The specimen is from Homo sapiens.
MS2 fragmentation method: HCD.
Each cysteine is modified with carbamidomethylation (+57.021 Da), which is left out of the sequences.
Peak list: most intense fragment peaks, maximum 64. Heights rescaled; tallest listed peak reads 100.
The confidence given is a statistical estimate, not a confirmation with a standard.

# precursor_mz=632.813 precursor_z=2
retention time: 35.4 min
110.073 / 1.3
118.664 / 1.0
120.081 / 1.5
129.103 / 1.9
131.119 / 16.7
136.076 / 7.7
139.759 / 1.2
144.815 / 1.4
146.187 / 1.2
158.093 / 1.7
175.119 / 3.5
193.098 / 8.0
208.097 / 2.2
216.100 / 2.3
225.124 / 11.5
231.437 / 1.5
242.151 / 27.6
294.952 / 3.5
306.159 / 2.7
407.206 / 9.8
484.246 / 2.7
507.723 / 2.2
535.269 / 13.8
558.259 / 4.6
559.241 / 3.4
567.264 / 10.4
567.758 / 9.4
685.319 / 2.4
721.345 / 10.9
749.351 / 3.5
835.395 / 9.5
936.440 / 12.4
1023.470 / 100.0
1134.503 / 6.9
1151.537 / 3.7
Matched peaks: y1+ = 175.119; y2+ = 306.159; y3+ = 407.206; y4+ = 535.269; y5+ = 721.345; y6+ = 835.395; y7+ = 936.440; y8+ = 1023.470; y9+ = 1151.537; b2+ = 242.151; y1-NH3+ = 158.093; y9-NH3+ = 1134.503; y9-H2O++ = 567.264; y9-NH3++ = 567.758; b2-NH3+ = 225.124; int QS = 216.100
Putative IDs:
* IQSTNWQTMR (prob. 0.99)
Calculated mass: 1263.6030 Da
Intensity explained: 78%
Bond coverage: 9 of 9
Source protein: Glutamate--cysteine ligase catalytic subunit (GCLC, P48506)
Position in protein: 401-410